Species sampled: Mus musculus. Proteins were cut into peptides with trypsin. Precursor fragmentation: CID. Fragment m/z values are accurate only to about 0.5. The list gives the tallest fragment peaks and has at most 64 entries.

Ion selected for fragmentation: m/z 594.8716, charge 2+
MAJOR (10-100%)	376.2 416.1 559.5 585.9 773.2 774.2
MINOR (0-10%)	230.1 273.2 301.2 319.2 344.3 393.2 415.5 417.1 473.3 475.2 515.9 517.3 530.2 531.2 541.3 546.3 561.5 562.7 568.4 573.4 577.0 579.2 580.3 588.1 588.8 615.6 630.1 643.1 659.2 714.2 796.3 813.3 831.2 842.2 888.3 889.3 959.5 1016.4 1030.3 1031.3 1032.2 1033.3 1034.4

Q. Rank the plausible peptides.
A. (+229.16)-ADNIGLK(+229.16)
Estimated confidence: highly likely

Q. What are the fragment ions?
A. y1 at 376.2, y3 at 546.3, y5 at 773.2, y6 at 888.3, b1 at 301.2, b2 at 416.1, b3 at 530.2, b4 at 643.1, b6 at 813.3, b6-NH3 at 796.3, a1 at 273.2, parent-H2O^2 at 585.9, b2+i at 417.1, b3+i at 531.2, y5+i at 774.2, y6+i at 889.3

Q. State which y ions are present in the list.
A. y1, y3, y5 and y6.

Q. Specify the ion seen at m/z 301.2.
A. m/z 301.2 represents b1, namely the first residue (A), charge 1+.

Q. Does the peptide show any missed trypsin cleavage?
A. It has none.

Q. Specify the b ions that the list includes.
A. b1, b2, b3, b4 and b6.